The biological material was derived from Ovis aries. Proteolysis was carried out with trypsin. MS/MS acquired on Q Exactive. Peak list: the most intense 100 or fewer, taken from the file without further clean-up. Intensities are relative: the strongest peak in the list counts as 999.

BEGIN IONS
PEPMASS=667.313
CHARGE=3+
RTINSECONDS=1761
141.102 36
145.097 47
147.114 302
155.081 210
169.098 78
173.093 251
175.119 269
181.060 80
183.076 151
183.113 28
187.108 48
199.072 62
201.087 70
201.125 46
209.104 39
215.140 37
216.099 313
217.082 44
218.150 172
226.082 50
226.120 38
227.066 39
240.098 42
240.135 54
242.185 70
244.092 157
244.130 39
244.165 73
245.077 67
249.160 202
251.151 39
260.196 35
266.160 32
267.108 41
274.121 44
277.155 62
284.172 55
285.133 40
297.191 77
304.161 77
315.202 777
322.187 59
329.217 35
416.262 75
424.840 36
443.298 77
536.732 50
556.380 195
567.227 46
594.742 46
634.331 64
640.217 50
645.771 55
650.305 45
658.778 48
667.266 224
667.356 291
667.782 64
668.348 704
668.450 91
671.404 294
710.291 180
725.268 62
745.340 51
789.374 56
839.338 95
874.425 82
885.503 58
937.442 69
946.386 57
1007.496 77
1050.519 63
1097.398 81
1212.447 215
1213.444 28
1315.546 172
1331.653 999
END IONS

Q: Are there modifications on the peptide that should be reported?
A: No, there is none to report.

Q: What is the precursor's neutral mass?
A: Applying (m/z − 1.00728) × 3 yields 1998.917 Da.

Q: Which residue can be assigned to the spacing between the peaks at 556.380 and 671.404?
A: The interval measures 115.024 and matches aspartate (D), residue mass 115.027.

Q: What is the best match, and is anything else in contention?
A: EAENFHEEEDVDIKPAK [firm]

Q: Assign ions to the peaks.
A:
y1 147.114
a2 173.093
b2-18 183.076
b2 201.087
y2-17 201.125
y2 218.150
y3-18 297.191
y3 315.202
y4 443.298
y5 556.380
y6 671.404
b6-18 710.291
b7-18 839.338
y8 885.503
b10-18 1212.447
b10-18 isotope 1213.444

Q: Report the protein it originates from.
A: Nexilin F-actin binding protein (NEXN, A0AC11C2V9), residues 485 to 501 (not unique: other genes encoding it, 1).

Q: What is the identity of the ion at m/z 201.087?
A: The annotation at m/z 201.087 is b2, which stands for the first 2 residues (EA), charge 1+.

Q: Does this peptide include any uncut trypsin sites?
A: No, none.